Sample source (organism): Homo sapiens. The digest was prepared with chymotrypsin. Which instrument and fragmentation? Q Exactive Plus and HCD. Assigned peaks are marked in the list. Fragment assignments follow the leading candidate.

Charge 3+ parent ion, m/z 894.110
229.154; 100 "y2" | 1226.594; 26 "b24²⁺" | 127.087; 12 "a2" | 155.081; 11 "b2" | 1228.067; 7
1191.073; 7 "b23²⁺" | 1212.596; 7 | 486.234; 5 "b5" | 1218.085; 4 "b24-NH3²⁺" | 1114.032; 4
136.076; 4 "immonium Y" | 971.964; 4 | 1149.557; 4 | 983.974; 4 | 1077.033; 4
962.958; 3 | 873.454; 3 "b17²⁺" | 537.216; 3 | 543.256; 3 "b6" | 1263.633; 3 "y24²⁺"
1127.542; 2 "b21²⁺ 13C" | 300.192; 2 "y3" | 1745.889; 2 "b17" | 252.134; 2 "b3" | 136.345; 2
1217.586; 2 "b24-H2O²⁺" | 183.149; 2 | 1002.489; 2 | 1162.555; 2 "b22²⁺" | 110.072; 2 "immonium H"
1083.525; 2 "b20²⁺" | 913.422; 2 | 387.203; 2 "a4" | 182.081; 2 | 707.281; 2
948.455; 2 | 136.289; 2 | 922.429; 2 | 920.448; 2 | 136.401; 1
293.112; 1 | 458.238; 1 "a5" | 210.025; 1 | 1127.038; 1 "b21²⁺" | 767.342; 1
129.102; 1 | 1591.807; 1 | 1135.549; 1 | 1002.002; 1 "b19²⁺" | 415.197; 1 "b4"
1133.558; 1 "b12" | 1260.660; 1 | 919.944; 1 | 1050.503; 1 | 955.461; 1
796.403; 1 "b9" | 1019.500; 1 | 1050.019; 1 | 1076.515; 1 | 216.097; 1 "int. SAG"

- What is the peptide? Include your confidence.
  GPPYAGPGVTHVIVREDPC(+57.02)YSAGAPL
Probability: 0.99
Alternatives: none found

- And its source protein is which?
  Pleckstrin homology domain-containing family B member 1 (PLEKHB1, Q9UF11), residues 194 to 219.

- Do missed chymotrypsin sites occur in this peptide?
  2 missed: after Y4 and Y20.

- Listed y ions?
  y2, y3 and y24.

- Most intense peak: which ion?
  The annotation at m/z 229.154 is y2, which stands for the last 2 residues (PL), charge 1+.